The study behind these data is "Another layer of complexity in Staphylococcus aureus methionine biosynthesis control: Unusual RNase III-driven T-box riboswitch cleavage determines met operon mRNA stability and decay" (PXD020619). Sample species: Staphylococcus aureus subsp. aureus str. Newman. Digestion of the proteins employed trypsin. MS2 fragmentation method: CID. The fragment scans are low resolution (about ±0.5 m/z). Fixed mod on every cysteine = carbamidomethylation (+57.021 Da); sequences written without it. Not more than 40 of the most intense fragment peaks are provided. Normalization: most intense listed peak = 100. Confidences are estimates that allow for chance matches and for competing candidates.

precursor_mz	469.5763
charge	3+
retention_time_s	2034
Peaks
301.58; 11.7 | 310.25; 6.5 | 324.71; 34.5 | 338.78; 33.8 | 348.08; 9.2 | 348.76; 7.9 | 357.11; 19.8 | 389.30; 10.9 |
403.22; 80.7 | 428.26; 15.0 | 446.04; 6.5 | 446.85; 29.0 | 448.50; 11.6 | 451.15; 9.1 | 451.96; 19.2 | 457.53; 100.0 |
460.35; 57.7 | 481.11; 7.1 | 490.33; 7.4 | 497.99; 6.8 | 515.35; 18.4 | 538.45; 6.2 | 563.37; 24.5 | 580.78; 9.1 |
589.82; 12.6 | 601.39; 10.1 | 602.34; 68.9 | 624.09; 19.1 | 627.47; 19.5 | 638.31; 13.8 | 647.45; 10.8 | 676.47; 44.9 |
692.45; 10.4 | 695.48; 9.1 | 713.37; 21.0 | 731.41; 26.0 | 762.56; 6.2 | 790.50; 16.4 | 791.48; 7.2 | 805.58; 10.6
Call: LDR[Label:13C(6)15N(4)]PAIESSNER[Label:13C(6)15N(4)]
Confidence: almost certain, 99%
Elemental formula: C44[13C]12H95N11[15N]8O22
Monoisotopic mass: 1405.7064 Da
Precursor error: +0.4 ppm
Backbone bonds with an ion: 7 of 11
Source protein: Probable malate:quinone oxidoreductase 2 (mqo2, P65424)
Protein's organism: Staphylococcus aureus
Explained peaks: 338.78 -> b6^2 | 403.22 -> b7^2 | 428.26 -> y3 | 446.85 -> b8^2 | 490.33 -> b9^2 | 497.99 -> y9-18^2 | 515.35 -> y4 | 538.45 -> b10-18^2 | 563.37 -> b5 | 589.82 -> y10^2 | 602.34 -> y5 | 647.45 -> y11^2 | 676.47 -> b6 | 713.37 -> y6-18 | 731.41 -> y6 | 805.58 -> b7